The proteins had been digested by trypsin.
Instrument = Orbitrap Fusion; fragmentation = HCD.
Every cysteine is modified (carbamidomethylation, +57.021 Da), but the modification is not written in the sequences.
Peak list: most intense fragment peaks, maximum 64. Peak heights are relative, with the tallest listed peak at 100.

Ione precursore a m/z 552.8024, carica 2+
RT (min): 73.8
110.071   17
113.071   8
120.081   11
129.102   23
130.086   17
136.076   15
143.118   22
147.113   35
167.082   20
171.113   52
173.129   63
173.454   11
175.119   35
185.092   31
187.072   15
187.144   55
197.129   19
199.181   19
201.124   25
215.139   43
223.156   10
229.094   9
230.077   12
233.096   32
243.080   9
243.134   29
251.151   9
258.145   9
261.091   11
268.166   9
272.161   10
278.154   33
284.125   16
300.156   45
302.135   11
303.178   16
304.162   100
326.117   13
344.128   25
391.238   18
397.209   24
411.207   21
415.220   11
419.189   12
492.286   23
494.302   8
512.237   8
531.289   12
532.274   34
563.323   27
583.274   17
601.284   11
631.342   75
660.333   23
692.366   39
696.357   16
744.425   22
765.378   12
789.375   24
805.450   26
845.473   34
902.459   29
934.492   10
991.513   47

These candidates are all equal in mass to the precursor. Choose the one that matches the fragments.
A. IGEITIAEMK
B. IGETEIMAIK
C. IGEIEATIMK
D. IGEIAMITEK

Candidate C, IGEIEATIMK. In terms of matched b and y ions, the counts are 8 for A, 6 for B, 11 for C and 7 for D.

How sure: 99%
Interpreted peaks: 129.102 (y1-H2O+), 130.086 (y1-NH3+), 143.118 (a2+), 147.113 (y1+), 171.113 (b2+), 272.161 (a3+), 278.154 (y2+), 284.125 (int(EAT-H2O)), 300.156 (b3+), 302.135 (int(EAT)), 391.238 (y3+), 415.220 (int(IEAT)), 492.286 (y4+), 563.323 (y5+), 692.366 (y6+), 696.357 (b7-H2O+), 805.450 (y7+), 934.492 (y8+), 991.513 (y9+)
Likely also present: EMTIVLDER, charge 2, m/z 553.28; its peaks: 175.119 (y1+), 261.091 (b2+), 304.162 (y2+), 419.189 (y3+), 532.274 (y4+), 631.342 (y5+), 744.425 (y6+), 845.473 (y7+)